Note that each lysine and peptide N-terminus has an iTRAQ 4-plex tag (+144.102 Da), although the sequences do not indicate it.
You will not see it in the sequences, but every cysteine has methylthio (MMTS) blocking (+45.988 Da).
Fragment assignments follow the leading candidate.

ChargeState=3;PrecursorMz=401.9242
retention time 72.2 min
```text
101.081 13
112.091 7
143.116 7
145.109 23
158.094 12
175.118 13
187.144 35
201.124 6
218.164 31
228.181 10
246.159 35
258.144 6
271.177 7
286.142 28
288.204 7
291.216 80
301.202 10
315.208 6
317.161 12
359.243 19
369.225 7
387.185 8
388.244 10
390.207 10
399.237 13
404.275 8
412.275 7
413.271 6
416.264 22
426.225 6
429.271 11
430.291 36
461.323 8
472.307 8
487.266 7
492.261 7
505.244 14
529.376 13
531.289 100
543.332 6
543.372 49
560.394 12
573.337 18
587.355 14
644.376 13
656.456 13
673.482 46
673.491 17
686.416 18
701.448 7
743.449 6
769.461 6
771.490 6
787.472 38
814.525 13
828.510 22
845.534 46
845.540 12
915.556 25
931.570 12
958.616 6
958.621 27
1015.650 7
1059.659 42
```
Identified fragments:
291.216: y1 +K
560.394: y3 +LR
673.482: y4 +I
845.534: y6 +GD
958.616: y7 +L
246.159: b1 +T
359.243: b2 +L
416.264: b3 +G
531.289: b4 +D
644.376: b5 +I
430.291: y2-17
543.372: y3-17
656.456: y4-17
771.490: y5-17
828.510: y6-17
218.164: a1
286.142: int(LGD)
145.109: intact tag
Peptide matches: {"TLGDILRK": "99%"}
Elemental formula: C48[13C]6H98N14[15N]2O14 | Error: -6.9 ppm | Share of listed intensity explained: 51% | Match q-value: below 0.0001 | From protein: Phosphoglycerate kinase (pgk, B5ERJ0) | Neutral mass: 1202.751 Da | Residues whose order the peaks leave open: L6-R7

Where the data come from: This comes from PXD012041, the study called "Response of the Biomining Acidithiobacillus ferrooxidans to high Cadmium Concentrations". The material is from Acidithiobacillus ferrooxidans ATCC 53993. Experimental condition: strain: ATCC 53993; material: cells; itraq mix: control (114), adapted to 100 mM CdSO4 (115), 60 min shock in 75 mM CdSO4 (116). The peptides come from proteins digested with trypsin. Tandem mass spectra were obtained on TripleTOF 5600.